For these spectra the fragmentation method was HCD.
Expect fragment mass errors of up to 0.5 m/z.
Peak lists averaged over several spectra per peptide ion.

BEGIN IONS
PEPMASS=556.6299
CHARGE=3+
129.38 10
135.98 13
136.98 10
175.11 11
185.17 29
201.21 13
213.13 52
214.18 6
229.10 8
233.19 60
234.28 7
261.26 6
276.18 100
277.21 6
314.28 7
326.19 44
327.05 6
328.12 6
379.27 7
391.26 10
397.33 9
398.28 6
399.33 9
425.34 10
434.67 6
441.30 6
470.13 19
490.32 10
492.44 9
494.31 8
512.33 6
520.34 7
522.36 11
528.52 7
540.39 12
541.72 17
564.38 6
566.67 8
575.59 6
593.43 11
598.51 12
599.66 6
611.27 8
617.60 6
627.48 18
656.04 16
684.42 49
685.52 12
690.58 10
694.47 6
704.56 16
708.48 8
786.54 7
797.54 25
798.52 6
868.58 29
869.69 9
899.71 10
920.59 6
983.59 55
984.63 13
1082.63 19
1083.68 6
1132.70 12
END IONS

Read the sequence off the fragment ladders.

Neutral precursor mass: 1666.868 Da, from m/z 556.6299 at charge 3+.

y ions in order from the C-terminus, measured from water plus a proton (19.018):
y1 175.11: +156.09 = R
y2 276.18: +101.07 = T
y3 391.26: +115.08 = D
y4 490.32: +99.06 = V
y5 627.48: +137.16 = H
y6 684.42: +56.94 = G
y7 797.54: +113.12 = L/I
y8 868.58: +71.04 = A
y9 983.59: +115.01 = D
y10 1082.63: +99.04 = V
Spacing between the final y ion and MH+: 585.25 = a stretch that the mass alone does not identify

These steps get as far as (585.25 Da)VDALGHVDTR, leaving the gaps open. Any L could be I.

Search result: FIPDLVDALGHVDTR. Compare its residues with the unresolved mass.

585.25: FIPDL, 585.316 by calculation
Peptide mass: 1666.868 Da (calculated).

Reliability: confident
Ions assigned: 175.11 = y1+ +R | 276.18 = y2+ +T | 391.26 = y3+ +D | 490.32 = y4+ +V | 627.48 = y5+ +H | 314.28 = y5++ | 684.42 = y6+ +G | 797.54 = y7+ +L | 868.58 = y8+ +A | 983.59 = y9+ +D | 492.44 = y9++ | 1082.63 = y10+ +V | 541.72 = y10++ | 598.51 = y11++ +L | 656.04 = y12++ +D | 704.56 = y13++ +P | 470.13 = y13+++ | 261.26 = b2+ +FI | 512.33 = b10-H2O++ | 233.19 = a2+ | 399.33 = y7++ or y11+++ | 798.52 = y7+ 13C | 869.69 = y8+ 13C | 1083.68 = y10+ 13C